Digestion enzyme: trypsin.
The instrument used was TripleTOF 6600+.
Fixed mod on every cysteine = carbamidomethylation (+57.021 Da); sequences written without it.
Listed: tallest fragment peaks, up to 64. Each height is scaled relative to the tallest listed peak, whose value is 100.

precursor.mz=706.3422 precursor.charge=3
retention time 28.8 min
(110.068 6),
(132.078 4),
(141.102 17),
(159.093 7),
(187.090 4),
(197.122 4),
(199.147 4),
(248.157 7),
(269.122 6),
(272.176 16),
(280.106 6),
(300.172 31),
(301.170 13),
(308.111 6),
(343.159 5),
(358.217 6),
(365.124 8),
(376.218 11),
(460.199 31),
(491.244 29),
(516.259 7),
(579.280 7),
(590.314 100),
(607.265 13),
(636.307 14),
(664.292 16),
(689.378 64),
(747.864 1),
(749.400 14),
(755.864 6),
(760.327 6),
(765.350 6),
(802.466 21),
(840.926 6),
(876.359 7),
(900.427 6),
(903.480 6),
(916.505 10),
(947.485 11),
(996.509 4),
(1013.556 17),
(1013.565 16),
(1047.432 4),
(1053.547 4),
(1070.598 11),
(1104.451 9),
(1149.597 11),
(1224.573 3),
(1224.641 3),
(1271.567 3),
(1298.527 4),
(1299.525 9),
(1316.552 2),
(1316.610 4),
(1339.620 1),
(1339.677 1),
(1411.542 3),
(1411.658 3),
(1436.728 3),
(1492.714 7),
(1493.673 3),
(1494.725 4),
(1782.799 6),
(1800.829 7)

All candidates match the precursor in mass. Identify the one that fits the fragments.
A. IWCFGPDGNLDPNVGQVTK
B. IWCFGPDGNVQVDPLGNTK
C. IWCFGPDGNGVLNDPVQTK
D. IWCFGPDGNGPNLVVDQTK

Option D. b and y ion matches: 9 for A, 9 for B, 13 for C and 17 for D.

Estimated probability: 0.99
Labelled peaks: 159.093 W immonium, 248.157 y2+, 269.122 internal NGP, 272.176 a2+, 300.172 b2+, 343.159 internal VDQ, 365.124 internal CFG, 376.218 y3+, 460.199 b3+, 491.244 y4+, 590.314 y5+, 607.265 b4+, 664.292 b5+, 689.378 y6+, 755.864 y15++, 802.466 y7+, 876.359 b7+, 900.427 y17-H2O++, 916.505 y8+, 1013.565 y9+, 1047.432 b9+, 1053.547 y10-NH3+, 1070.598 y10+, 1104.451 b10+, 1224.641 y12-NH3+, 1298.527 b12-NH3+, 1436.728 y14-NH3+, 1492.714 y15-H2O+, 1800.829 y17-NH3+